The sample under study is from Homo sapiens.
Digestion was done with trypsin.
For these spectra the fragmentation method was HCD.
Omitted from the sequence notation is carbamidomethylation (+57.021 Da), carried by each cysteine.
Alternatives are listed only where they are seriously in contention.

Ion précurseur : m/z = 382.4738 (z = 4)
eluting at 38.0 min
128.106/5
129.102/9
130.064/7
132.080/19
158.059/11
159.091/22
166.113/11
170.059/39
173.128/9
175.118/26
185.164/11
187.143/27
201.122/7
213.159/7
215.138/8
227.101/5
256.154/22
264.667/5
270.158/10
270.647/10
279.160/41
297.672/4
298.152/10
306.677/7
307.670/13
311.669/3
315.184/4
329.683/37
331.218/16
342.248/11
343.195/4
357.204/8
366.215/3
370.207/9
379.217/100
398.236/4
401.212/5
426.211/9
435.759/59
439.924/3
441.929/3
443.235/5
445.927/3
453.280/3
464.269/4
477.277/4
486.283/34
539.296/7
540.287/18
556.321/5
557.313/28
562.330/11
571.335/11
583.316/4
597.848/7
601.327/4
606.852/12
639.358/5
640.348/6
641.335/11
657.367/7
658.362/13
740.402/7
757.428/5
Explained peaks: y_1 = 175.12, y_2 = 331.22, y_2²⁺ = 166.11, y_4 = 557.31, y_4²⁺ = 279.16, y_5 = 658.36, y_5²⁺ = 329.68, y_6 = 757.43, y_6²⁺ = 379.22, y_7²⁺ = 435.76, y_8²⁺ = 486.28, y_10²⁺ = 571.34, y_11²⁺ = 606.85, b_4 = 443.24, b_5 = 556.32, b_6 = 657.37, y_4-NH3 = 540.29, y_4-H2O²⁺ = 270.16, y_4-NH3²⁺ = 270.65, y_5-NH3 = 641.34, y_6-NH3 = 740.40, y_10-H2O²⁺ = 562.33, y_11-H2O²⁺ = 597.85, b_2-NH3 = 298.15, b_4-NH3 = 426.21, b_5-NH3 = 539.30, b_6-H2O = 639.36, b_6-NH3 = 640.35, b_9-NH3²⁺ = 477.28, int. VT-CO = 173.13, int. IV-CO = 185.16, int. LT-CO = 187.14, int. VT = 201.12, int. IV = 213.16, int. LT = 215.14, int. PE = 227.10, int. AGLT = 343.20, imm(W) = 159.09
Suggested sequence: WKAGLTIVTPERR [99%]
Modified residues: none | Molecular formula: C69H115N21O18 | Monoisotopic mass: 1525.8729 Da | Error: -4.4 ppm | Bonds covered: 10 of 12 | Protein: Arf-GAP with dual PH domain-containing protein 2 (ADAP2, Q9NPF8) | Species: Homo sapiens | Measured neutral mass: 1525.866 Da